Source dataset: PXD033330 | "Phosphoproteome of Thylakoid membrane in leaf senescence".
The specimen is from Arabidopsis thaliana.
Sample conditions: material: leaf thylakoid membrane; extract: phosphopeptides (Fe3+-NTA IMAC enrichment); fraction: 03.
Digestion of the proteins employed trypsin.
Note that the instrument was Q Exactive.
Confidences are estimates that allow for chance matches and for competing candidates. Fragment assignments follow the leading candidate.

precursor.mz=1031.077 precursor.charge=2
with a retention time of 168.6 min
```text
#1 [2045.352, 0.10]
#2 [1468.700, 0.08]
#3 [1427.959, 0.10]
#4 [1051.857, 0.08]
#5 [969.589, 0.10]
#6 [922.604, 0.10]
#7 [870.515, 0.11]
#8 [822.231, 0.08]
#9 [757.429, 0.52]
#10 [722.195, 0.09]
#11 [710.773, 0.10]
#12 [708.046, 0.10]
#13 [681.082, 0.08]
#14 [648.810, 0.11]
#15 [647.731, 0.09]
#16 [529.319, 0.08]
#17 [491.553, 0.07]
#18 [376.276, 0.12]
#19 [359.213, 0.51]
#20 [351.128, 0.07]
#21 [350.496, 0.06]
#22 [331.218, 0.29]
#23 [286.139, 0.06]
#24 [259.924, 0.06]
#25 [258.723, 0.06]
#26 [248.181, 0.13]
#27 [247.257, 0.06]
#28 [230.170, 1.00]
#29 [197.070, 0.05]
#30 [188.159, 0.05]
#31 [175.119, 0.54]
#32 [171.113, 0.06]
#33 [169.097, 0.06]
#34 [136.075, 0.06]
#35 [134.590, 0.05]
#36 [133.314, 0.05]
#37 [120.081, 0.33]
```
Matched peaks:
175.12 y1
359.21 b1
529.32 b3
757.43 b5
870.52 b6
969.59 b7
331.22 a1
171.11 internal-LG
286.14 internal-GID
120.08 immonium F
230.17 intact tag
Likeliest peptide: [TMT6plex]-ELGIDIVIEGTGVFVDR
Match confidence: likely
Also possible: [TMT6plex]-ELGIDLVIEGTGVFVDR [unlikely]
Leucine and isoleucine cannot be told apart here.
Measured neutral mass: 2060.139 Da